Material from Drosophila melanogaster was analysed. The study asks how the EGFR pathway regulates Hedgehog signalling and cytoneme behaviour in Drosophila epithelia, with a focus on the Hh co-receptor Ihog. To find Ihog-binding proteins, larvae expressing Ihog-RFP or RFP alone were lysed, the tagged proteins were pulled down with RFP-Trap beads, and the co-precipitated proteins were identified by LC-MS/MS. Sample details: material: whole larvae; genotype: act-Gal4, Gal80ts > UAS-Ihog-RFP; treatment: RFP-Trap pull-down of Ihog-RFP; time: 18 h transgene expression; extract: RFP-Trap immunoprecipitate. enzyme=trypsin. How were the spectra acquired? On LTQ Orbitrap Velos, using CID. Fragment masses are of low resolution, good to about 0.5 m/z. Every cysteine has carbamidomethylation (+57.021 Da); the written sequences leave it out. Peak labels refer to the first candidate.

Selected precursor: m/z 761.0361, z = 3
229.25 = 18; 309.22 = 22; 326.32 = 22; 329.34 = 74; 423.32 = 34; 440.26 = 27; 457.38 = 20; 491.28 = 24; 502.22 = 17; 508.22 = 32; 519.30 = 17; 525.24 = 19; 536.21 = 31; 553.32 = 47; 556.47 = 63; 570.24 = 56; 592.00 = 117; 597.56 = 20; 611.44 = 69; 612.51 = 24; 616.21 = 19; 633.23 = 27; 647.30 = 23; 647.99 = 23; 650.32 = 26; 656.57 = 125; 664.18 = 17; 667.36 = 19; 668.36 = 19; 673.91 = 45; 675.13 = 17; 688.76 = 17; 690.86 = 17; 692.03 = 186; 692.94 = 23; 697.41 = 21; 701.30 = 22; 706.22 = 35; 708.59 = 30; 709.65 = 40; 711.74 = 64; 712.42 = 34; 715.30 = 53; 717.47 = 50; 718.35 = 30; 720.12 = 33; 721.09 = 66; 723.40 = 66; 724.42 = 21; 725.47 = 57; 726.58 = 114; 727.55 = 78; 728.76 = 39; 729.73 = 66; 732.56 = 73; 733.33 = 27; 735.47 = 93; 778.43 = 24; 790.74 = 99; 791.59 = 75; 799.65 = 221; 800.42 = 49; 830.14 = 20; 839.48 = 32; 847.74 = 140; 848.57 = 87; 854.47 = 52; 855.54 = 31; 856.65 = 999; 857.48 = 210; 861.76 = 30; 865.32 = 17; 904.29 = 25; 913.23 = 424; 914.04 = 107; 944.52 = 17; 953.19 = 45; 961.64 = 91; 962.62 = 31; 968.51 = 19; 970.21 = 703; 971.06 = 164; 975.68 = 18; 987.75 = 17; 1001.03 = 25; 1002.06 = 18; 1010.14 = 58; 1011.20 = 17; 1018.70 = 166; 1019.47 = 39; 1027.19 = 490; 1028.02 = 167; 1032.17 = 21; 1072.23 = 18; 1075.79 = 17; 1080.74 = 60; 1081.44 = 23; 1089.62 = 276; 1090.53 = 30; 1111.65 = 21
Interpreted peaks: 856.65: y17²⁺, 970.21: y19²⁺, 1027.19: y20²⁺, 913.23: y18²⁺ or b18²⁺, 799.65: y16²⁺, 692.03: y14²⁺, 847.74: y17-H2O²⁺, 656.57: y13²⁺, 592.00: y12²⁺, 726.58: y15-H2O²⁺, 790.74: y16-H2O²⁺, 735.47: y15²⁺, 329.34: y3, 611.44: y6, 556.47: y11²⁺, 725.47: y7, 570.24: b5, 854.47: y8, 855.54: y8 iso1, 612.51: y6 iso1, 1111.65: y11
Sequence: NNNNLNQSAEAGSIENPGKPGR
Confidence: 99%
Bonds covered: 13 of 21
Organism: Drosophila melanogaster
Neutral mass: 2280.086 Da
Specificity: one end was not made by the enzyme
Residues the ladder does not order: N4-L5, G12-I14, P17-K19, P20-R22